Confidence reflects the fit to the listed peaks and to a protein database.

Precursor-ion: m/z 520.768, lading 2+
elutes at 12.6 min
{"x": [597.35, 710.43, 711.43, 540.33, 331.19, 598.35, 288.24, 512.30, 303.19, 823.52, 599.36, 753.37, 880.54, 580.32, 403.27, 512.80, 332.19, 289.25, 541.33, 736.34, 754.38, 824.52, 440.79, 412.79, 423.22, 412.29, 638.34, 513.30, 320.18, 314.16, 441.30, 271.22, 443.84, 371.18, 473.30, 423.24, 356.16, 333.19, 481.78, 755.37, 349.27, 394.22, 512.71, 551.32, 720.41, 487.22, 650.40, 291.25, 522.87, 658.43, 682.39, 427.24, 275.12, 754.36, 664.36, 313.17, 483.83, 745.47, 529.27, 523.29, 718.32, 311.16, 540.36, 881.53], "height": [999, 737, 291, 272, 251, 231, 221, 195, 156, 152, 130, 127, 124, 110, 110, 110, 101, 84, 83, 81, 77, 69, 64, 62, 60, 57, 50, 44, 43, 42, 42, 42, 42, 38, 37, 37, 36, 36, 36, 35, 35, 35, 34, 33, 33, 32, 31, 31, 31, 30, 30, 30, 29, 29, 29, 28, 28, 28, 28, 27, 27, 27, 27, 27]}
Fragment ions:
y2 288.24
a3 303.19
b3-H2O 313.17
b3 331.19
y3 403.27
a5 473.30
y4-NH3 523.29
y4 540.33
y5-NH3 580.32
y5 597.35
y5 M+1 598.35
b6 638.34
y6 710.43
y6 M+1 711.43
b7 753.37
b7 M+1 754.36
y7 823.52
y7 M+1 824.52
y8 880.54
y8 M+1 881.53
Call: C(cam)GLLGHDLR, 99%
Modifications: carbamidomethylation on C1
Theoretical neutral mass: 1039.5233 Da
Explained intensity: 65%
Bond coverage: 7 of 8
Source protein: Probable dolichyl-phosphate-mannose--protein mannosyltransferase 7 (PMT7, Q06644)
Residues: 451-459
Order taken from the database: L8-R9

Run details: The analysed material came from Saccharomyces cerevisiae. Conditions of this sample: strain: BY4741; material: isolated vacuoles; genotype: vps35 deletion; time: stationary phase. Digestion enzyme: trypsin. MS2 resolution: low (0.5 m/z tolerance).